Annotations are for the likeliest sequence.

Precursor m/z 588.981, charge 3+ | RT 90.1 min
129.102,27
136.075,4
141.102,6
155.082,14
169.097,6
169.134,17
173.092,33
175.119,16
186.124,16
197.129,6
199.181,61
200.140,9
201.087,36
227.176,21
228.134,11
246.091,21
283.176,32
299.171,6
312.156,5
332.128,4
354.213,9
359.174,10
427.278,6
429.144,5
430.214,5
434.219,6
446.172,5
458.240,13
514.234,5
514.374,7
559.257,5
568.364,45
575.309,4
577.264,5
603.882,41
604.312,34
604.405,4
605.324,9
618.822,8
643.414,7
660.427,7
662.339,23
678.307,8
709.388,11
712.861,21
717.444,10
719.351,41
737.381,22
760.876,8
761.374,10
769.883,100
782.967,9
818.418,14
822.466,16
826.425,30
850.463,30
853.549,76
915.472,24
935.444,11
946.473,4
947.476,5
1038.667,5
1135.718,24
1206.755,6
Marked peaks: none
Possible peptides: none found
Observed mass: 1763.921 Da

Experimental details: The material is from Escherichia coli. Sample details: strain: K-12; material: cell pellet; medium: M9 minimal medium with glucose. For digestion, trypsin was used. Run on Q Exactive Plus, fragmented with HCD.